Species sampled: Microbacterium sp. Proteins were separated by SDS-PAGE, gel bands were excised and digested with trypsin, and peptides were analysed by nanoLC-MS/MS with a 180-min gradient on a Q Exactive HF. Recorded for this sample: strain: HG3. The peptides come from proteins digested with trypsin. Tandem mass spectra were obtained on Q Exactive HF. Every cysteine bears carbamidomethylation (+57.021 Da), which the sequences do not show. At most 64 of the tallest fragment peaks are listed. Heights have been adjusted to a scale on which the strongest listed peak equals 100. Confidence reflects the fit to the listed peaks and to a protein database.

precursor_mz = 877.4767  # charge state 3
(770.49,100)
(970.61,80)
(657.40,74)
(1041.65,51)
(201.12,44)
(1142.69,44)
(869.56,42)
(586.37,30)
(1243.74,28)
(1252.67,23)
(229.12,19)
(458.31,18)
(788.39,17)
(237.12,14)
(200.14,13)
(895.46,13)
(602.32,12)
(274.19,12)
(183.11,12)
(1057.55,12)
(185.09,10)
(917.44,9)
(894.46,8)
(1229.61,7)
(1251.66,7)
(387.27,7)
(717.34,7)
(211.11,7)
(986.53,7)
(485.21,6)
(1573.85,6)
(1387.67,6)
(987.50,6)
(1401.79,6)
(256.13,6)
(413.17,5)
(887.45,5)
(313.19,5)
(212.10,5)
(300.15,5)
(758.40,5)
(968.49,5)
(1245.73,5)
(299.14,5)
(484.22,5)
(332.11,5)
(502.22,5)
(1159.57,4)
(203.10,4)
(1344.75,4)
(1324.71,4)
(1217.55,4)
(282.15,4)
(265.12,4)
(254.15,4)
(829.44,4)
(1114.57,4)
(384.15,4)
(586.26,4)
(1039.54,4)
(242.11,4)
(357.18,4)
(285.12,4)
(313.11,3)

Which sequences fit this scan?
1) EVAKKTDDVAGDGTTTATVLAQALVR (0.90)

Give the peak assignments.
185.09 int(TT-H2O), 200.14 int(AK), 201.12 a2, 203.10 int(TT), 211.11 b2-H2O, 229.12 b2, 274.19 y2, 282.15 b3-H2O, 300.15 b3, 313.19 int(LAQ), 332.11 int(TDD), 387.27 y3, 458.31 y4, 586.37 y5, 657.40 b6, 770.49 y7, 869.56 y8, 887.45 b8, 968.49 b9-H2O, 970.61 y9, 986.53 b9, 987.50 b20 2+, 1039.54 b10-H2O, 1041.65 y10, 1057.55 b10, 1114.57 b11, 1142.69 y11, 1229.61 b12, 1243.74 y12, 1387.67 b14, 1401.79 y14, 1573.85 y16

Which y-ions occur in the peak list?
y2, y3, y4, y5, y7, y8, y9, y10, y11, y12, y14 and y16.

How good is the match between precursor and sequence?
Computed m/z 877.4714, giving +6.1 ppm error.

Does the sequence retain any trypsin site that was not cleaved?
Cleavage did not occur after K4 and K5; the total is 2.